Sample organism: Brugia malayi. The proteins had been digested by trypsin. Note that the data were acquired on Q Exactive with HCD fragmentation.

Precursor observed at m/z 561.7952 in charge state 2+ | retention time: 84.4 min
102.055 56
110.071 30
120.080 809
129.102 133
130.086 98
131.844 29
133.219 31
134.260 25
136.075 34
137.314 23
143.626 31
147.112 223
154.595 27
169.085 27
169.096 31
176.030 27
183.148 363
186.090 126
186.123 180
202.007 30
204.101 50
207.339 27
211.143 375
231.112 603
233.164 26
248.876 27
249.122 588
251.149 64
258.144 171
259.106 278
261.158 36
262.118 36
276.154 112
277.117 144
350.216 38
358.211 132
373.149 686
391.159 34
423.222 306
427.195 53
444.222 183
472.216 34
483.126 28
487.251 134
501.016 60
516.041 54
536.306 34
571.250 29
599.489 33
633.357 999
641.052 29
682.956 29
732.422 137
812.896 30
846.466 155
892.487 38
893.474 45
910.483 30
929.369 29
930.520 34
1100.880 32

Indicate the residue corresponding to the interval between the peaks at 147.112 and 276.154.
The residue mass of glutamate (E) is 129.043, which matches the gap of 129.042.

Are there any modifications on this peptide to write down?
No reportable modification.

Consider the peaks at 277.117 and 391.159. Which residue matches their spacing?
The two peaks differ by 114.042; this matches asparagine (N), residue mass 114.043.

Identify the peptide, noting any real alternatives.
EFNVPLFEK
Confidence: confident
Other contenders: nothing close

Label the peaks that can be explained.
102.055  a1
120.080  immonium F
129.102  y1-18
130.086  y1-17
147.112  y1
183.148  internal PL-28
211.143  internal PL
233.164  internal LF-28
249.122  a2
258.144  y2-18
259.106  b2-18
261.158  internal LF
262.118  internal FN
276.154  y2
277.117  b2
358.211  internal PLF
373.149  b3-18
391.159  b3
423.222  y3
472.216  b4-18
487.251  internal PLFE
536.306  y4
633.357  y5
732.422  y6
846.466  y7

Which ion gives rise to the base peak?
The ion y5 gives the peak at m/z 633.357; it corresponds to the last 5 residues (PLFEK), charge 1+.